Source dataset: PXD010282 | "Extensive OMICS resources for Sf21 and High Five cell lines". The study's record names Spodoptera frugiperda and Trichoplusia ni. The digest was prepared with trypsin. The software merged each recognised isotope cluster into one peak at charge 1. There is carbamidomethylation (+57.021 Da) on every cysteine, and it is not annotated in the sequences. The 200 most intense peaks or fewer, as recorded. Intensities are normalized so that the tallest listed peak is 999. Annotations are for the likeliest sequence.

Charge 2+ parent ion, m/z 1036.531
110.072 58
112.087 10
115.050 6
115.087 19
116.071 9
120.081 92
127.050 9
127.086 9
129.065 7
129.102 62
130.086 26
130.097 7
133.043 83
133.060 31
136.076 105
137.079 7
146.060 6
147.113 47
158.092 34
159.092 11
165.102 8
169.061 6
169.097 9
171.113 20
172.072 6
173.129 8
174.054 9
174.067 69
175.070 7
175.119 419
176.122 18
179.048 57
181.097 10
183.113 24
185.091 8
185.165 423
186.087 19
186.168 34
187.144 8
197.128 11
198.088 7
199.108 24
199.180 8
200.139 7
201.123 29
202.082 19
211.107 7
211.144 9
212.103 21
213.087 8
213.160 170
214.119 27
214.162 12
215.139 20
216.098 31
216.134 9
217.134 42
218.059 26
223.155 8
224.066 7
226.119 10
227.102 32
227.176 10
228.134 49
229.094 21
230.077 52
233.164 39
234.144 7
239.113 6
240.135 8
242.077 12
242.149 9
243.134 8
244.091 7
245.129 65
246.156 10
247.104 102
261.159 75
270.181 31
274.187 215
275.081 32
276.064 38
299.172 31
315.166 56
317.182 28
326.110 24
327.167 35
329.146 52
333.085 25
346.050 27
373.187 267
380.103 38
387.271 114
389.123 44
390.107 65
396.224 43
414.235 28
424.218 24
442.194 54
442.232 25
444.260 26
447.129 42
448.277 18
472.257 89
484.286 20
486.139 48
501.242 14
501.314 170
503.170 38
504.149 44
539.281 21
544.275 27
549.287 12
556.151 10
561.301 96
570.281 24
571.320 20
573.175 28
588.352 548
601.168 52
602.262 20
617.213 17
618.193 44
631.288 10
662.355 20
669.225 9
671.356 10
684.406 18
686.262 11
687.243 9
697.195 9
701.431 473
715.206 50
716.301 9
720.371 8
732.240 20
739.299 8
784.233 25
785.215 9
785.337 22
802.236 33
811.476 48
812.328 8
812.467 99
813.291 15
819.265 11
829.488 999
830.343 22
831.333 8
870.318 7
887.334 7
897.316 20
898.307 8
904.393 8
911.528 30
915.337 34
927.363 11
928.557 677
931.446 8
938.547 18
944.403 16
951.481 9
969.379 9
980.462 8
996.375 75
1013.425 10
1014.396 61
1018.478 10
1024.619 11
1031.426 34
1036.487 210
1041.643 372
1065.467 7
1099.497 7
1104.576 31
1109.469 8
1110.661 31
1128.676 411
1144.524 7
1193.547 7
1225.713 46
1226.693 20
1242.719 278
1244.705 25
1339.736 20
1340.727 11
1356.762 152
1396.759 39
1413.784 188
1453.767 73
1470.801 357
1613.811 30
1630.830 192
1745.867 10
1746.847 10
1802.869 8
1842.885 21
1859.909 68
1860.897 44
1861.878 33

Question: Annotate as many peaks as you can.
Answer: 175.12 [y1 +R], 274.19 [y2 +V], 387.27 [y3 +I], 501.31 [y4 +N], 588.35 [y5 +S], 701.43 [y6 +L], 829.49 [y7 +Q], 928.56 [y8 +V], 1041.64 [y9 +L], 1128.68 [y10 +S], 1242.72 [y11 +N], 1356.76 [y12 +N], 1413.78 [y13 +G], 1470.80 [y14 +G], 1630.83 [y15 +C], 1745.87 [y16 +D], 1802.87 [y17 +G], 1859.91 [y18 +G], 213.16 [b2 +LV], 270.18 [b3 +G], 442.23 [b5 +GD], 602.26 [b6 +C], 716.30 [b8 +GG], 830.34 [b9 +N], 1031.43 [b11 +NS], 158.09 [y1-NH3], 484.29 [y4-NH3], 571.32 [y5-NH3], 684.41 [y6-NH3], 811.48 [y7-H2O], 812.47 [y7-NH3], 911.53 [y8-NH3], 1024.62 [y9-NH3], 1110.66 [y10-H2O], 1339.74 [y12-NH3], 1396.76 [y13-NH3], 1453.77 [y14-NH3], 1613.81 [y15-NH3], 1842.89 [y18-NH3], 424.22 [b5-H2O], 812.33 [b9-H2O], 927.36 [b10-NH3], 1014.40 [b11-NH3], 185.17 [a2], 414.24 [a5], 115.05 [int(GG)], 172.07 [int(GN)], 173.13 [int(SL-CO)], 183.11 [int(SL-H2O)], 200.14 [int(VQ-CO)], 201.12 [int(SL)], 202.08 [int(NS)], 214.12 [int(VGG)], 218.06 [int(CG)], 228.13 [int(VQ)], 229.09 [int(NN)], 230.08 [int(GGD)], 242.15 [int(QL)], 275.08 [int(CGG)], 276.06 [int(DC)], 315.17 [int(NSL)], 329.15 [int(VGGD)], 333.09 [int(GDC)], 389.12 [int(CGGN)], 390.11 [int(GGDC)], 112.09 [R-NH3 immonium], 133.04 [C(cam) immonium], 176.12 [y1 13C], 186.17 [a2 13C], 214.16 [b2 13C], 1860.90 [y18 13C]

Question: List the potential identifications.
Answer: LVGGDCGGNNSLVQLSNIVR - 0.99

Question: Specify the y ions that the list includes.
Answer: y1, y2, y3, y4, y5, y6, y7, y8, y9, y10, y11, y12, y13, y14, y15, y16, y17 and y18.

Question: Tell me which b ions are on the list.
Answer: b2, b3, b5, b6, b8, b9 and b11.